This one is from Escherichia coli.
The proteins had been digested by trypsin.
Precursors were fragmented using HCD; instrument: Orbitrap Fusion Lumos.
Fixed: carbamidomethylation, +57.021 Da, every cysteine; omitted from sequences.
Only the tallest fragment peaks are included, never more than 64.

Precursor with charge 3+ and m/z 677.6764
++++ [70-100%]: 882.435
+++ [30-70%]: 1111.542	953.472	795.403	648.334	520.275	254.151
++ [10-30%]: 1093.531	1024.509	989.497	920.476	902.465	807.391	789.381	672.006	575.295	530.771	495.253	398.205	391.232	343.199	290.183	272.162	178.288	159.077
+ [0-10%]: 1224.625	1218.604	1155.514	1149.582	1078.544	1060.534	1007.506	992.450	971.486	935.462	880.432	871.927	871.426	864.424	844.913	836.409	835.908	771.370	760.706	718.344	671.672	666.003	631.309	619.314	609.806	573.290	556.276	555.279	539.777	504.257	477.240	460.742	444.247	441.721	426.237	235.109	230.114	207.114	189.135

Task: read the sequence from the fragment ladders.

The precursor at m/z 677.6764, charge 3+, has a neutral mass of 2030.007 Da.

Reading from the C-terminal end, the y series starts at water plus a proton (19.018):
y? 189.135: +170.117 = a gap consistent with A + V, or G + L/I
y? 290.183: +101.048 = T
y? 391.232: +101.049 = T
y? 520.275: +129.043 = E
y? 648.334: +128.059 = Q
y? 795.403: +147.069 = F
y? 882.435: +87.032 = S
y? 953.472: +71.037 = A
y? 1024.509: +71.037 = A
y? 1111.542: +87.033 = S
y? 1224.625: +113.083 = L/I
The whole peptide (MH+) lies 806.39 above the last y ion, matching a gap, left open

We read the b series from the N-terminus, starting from a proton (1.007):
b2 159.077: +158.070 = a gap consistent with A + S, or G + T
b3 272.162: +113.085 = L/I
b4 343.199: +71.037 = A
b5 444.247: +101.048 = T
b6 573.290: +129.043 = E
b8 807.391: +234.101 = a gap consistent with A + Y, or F + S, or H + P
b9 920.476: +113.085 = L/I
b10 1007.506: +87.030 = S
b11 1078.544: +71.038 = A
b12 1149.582: +71.038 = A

From these steps alone: <158.070>LATE<234.101>LSAASFQETT<170.117>. Any L could be I.

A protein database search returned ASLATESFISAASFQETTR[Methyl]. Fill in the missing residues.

The gap of 158.070 is AS, calculated 158.069.
The gap of 234.101 is SF, calculated 234.100.
The gap of 170.117 is R[Methyl], calculated 170.117.
The peptide's calculated mass is 2029.996 Da.

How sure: probable, 90%
Assigned peaks: 159.077 [b2], 189.135 [y1], 207.114 [int SF-CO], 230.114 [int SAA], 235.109 [int SF], 254.151 [b3-H2O], 272.162 [b3], 290.183 [y2], 343.199 [b4], 391.232 [y3], 398.205 [y6^2], 426.237 [b5-H2O], 441.721 [y7^2], 444.247 [b5], 477.240 [y8^2], 520.275 [y4], 555.279 [b6-H2O], 556.276 [y10^2], 573.290 [b6], 631.309 [y5-NH3], 648.334 [y5], 671.672 [p-H2O^3], 672.006 [p-NH3^3], 789.381 [b8-H2O], 795.403 [y6], 807.391 [b8], 835.908 [y15-H2O^2], 836.409 [y15-H2O^2+i], 844.913 [y15^2], 864.424 [y7-H2O], 871.426 [y16-H2O^2], 871.927 [y16-NH3^2], 880.432 [y16^2], 882.435 [y7], 902.465 [b9-H2O], 920.476 [b9], 935.462 [y8-H2O], 953.472 [y8], 971.486 [y18-H2O^2], 989.497 [b10-H2O], 1007.506 [b10], 1024.509 [y9], 1060.534 [b11-H2O], 1078.544 [b11], 1093.531 [y10-H2O], 1111.542 [y10], 1149.582 [b12], 1218.604 [b13-H2O], 1224.625 [y11]